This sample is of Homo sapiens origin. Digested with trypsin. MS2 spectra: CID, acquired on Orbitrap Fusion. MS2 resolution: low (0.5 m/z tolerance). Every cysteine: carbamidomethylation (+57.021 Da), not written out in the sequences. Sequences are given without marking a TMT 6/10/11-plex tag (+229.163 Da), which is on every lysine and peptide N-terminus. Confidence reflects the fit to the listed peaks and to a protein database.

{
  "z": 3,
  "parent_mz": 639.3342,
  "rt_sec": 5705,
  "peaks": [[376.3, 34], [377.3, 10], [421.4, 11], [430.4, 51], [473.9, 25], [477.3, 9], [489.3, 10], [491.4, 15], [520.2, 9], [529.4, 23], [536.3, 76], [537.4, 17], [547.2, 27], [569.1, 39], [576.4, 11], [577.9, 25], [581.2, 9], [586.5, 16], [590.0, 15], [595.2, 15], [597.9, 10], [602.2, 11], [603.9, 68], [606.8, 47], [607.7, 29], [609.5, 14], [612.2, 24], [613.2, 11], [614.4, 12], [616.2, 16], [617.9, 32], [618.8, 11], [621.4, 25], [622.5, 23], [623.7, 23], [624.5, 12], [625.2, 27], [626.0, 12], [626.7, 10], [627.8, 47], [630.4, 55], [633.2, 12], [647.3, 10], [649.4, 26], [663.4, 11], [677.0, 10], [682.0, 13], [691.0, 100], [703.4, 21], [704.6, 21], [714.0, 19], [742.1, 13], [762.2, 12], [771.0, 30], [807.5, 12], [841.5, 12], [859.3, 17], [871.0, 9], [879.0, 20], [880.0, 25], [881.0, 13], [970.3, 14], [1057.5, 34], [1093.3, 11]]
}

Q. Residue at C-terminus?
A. Lysine (K)

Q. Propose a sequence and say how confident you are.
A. DYSM[+15.9949]VESPLICK
Certainty: confident, 99%

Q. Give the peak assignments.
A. 691.0 = b10^2+ | 536.3 = y2 | 430.4 = y5^2+ | 569.1 = b8-H2O^2+ | 376.3 = y1 | 1057.5 = b7 | 771.0 = b11^2+ | 649.4 = y3 | 473.9 = y6^2+ | 577.9 = b8^2+ | 529.4 = b7^2+ or y7-H2O^2+ | 537.4 = y2 13C | 595.2 = b3 | 841.5 = b5 or y5-H2O | 377.3 = y1 13C

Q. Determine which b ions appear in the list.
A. b3, b7, b8, b10 and b11.

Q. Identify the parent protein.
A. SEC14-like protein 1 (SEC14L1, Q92503), residues 604 to 615.